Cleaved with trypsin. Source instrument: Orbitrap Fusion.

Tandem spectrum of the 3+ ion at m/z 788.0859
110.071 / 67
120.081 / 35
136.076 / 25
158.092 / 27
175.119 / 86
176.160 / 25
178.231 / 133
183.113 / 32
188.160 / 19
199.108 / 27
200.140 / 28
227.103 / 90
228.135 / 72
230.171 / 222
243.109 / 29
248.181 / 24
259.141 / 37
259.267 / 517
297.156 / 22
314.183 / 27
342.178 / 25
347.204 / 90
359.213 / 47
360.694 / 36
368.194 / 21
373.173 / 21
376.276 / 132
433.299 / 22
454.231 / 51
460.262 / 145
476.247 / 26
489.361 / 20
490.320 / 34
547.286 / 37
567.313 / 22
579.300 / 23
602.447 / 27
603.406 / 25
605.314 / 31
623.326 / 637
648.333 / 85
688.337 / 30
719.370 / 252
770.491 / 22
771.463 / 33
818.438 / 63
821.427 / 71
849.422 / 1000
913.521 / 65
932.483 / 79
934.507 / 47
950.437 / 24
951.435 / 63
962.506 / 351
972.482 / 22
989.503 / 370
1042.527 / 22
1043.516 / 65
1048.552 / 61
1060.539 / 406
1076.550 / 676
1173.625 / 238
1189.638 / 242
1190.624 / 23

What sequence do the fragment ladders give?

From precursor m/z 788.0859 and charge 3+, the neutral mass comes to 2361.236 Da.

The y series goes from the C-terminus, and its starting value is water plus a proton (19.018):
y1 175.119: +156.101 = R
y3 347.204: +172.085 = a mass that would fit A + T
y4 476.247: +129.043 = E
y5 547.286: +71.039 = A
y6 648.333: +101.047 = T
y7 719.370: +71.037 = A
y8 818.438: +99.068 = V
y9 932.483: +114.045 = N
y10 989.503: +57.020 = G
y11 1060.539: +71.036 = A
y12 1173.625: +113.086 = L/I
Delta mass, final y ion to intact peptide (MH+): 1188.62 = an open gap

The b series is read from the N-terminus and starts from a proton (1.007):
b1 359.213: +358.206 = E with the terminal +229.16
b2 460.262: +101.049 = T
b3 623.326: +163.064 = Y
b5 849.422: +226.096 = a mass that would fit E + P
b6 962.506: +113.084 = L/I
b7 1076.550: +114.044 = N
b8 1189.638: +113.088 = L/I

These steps get as far as (+229.16)-ETY[226.096]LNLLAGNVATAE[172.085]R, leaving the gaps open. L stands for leucine or isoleucine, which have the same mass.

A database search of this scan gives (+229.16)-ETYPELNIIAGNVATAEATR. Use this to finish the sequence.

PE weighs 226.095, for the gap of 226.096.
AT weighs 172.085, for the gap of 172.085.
The whole peptide comes to 2361.238 Da, against 2361.236 measured.

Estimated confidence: 99%
What each peak is: b5 (849.422); b7 (1076.550); b3 (623.326); y11 (1060.539); y10 (989.503); b6 (962.506); y7 (719.370); b8 (1189.638); y12 (1173.625); whole tag (230.171); b2 (460.262); y3 (347.204); int PE (227.103); y1 (175.119); y6 (648.333); y9 (932.483); int LN (228.135); a5 (821.427); y11-NH3 (1043.516); y8 (818.438); a7 (1048.552); int PELN (454.231); b1 (359.213); a6 (934.507); y2-NH3 (259.141); y5 (547.286); b3-H2O (605.314); int AGN (243.109); int LN-CO (200.140); int PE-CO (199.108); y1-NH3 (158.092); y4 (476.247); imm. Y (136.076); int AGNV (342.178); int PELNI (567.313); y10-NH3 (972.482); y11-H2O (1042.527); int ATAE (373.173)